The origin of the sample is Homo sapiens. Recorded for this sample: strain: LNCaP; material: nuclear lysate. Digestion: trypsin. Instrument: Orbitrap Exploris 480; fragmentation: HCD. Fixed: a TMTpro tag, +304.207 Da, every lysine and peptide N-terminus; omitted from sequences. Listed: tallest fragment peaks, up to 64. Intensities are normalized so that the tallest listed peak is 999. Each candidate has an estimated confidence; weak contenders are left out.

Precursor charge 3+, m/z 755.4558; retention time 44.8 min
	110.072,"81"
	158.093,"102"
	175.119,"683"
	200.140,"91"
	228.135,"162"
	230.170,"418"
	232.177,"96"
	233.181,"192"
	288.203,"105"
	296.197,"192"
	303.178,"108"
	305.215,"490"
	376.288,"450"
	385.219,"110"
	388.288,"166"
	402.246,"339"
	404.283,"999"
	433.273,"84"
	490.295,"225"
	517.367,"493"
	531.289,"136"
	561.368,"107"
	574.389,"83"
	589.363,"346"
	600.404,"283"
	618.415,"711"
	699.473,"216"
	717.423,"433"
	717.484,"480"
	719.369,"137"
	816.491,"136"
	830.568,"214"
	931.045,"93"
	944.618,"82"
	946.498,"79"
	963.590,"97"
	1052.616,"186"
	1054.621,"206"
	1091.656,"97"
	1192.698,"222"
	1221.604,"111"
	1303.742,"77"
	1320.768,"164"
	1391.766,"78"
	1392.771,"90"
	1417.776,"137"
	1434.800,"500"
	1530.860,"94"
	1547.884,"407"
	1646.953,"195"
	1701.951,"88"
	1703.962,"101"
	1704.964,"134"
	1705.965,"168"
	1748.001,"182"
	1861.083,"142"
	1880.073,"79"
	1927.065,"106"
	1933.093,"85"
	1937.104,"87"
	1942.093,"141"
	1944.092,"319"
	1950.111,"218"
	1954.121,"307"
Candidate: VLTVINQTQKENLR, 99%
Modified residues: only the fixed ones; Chemical formula: C87[13C]14H176N24[15N]4O29; Calculated monoisotopic mass: 2263.3509 Da; Share of listed intensity explained: 62%; Bond coverage: 13 of 13; Protein's organism: Homo sapiens
Fragment assignments: {"158.093": "y1-17", "175.119": "y1", "200.140": "int IN-28", "228.135": "int IN", "288.203": "y2", "305.215": "cleaved tag", "376.288": "a1", "385.219": "y3-17", "402.246": "y3", "404.283": "b1", "517.367": "b2", "531.289": "y4", "561.368": "int QK", "600.404": "b3-18", "618.415": "b3", "699.473": "b4-18", "717.484": "b4", "830.568": "b5", "931.045": "y13^2+", "944.618": "b6", "963.590": "y5", "1091.656": "y6", "1192.698": "y7", "1303.742": "y8-17", "1320.768": "y8", "1417.776": "y9-17", "1434.800": "y9", "1530.860": "y10-17", "1547.884": "y10", "1646.953": "y11", "1748.001": "y12", "1861.083": "y13"}